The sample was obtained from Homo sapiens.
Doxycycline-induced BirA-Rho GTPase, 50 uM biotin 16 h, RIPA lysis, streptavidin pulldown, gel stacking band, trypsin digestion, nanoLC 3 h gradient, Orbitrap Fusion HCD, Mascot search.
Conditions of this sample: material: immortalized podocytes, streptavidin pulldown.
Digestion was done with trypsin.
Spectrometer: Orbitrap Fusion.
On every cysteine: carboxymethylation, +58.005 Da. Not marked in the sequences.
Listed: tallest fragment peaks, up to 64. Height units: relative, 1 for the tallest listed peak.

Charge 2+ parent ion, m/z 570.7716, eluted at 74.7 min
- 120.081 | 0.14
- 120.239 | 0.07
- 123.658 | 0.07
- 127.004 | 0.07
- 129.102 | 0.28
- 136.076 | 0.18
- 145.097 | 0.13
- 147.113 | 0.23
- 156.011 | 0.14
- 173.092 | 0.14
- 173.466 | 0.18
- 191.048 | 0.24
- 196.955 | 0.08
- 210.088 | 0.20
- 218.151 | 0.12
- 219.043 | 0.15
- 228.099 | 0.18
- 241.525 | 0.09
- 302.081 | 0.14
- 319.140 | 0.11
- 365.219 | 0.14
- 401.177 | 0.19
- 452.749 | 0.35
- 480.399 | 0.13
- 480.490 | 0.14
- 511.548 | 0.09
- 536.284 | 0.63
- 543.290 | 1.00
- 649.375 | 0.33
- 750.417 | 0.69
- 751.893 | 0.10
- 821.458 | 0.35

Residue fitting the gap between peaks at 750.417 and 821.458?
A residue mass of 71.037, that of alanine (A), matches the observed gap of 71.041.

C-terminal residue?
Lysine (K).

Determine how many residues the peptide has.
Residue count: 11.

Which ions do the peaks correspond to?
* 120.08 = imm. F
* 129.10 = y1-H2O
* 145.10 = TA-CO internal
* 147.11 = y1
* 173.09 = TA internal
* 191.05 = a2
* 218.15 = y2
* 219.04 = b2
* 302.08 = b3-H2O
* 319.14 = GNF internal
* 365.22 = y3
* 452.75 = y9-H2O(2+)
* 536.28 = y5
* 649.38 = y6
* 750.42 = y7
* 821.46 = y8

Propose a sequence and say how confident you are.
1. GCTATLGNFAK, probability 99%

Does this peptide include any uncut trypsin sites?
No missed cleavages.

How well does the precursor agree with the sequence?
The calculated m/z is 570.7713, so the error is +0.5 ppm.

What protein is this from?
Small ribosomal subunit protein uS5 (RPS2, P15880), residues 228 to 238.

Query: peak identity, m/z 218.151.
The peak at m/z 218.151 belongs to y2, i.e. the last 2 residues (AK), charge 1+.